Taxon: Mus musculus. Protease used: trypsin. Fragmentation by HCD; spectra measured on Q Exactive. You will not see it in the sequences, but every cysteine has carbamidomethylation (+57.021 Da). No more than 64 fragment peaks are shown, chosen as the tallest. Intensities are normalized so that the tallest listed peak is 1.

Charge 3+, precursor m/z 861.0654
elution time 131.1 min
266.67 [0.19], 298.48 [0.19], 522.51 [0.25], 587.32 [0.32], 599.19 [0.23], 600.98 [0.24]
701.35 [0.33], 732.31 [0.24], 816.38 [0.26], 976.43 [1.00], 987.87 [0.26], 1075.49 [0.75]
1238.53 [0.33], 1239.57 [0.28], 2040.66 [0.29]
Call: YAEYFISPMLQYVCDNSPEVR
Confidence: 90%
Modified residues: only the fixed ones | Error: +3.0 ppm | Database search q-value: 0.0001 | Source protein: Importin-5 (Ipo5, Q8BKC5) | Protein positions: 902-922 | Precursor neutral mass: 2580.174 Da
What each peak is:
976.43	y8
1075.49	y9
1238.53	y10
701.35	y6
587.32	y5
816.38	y7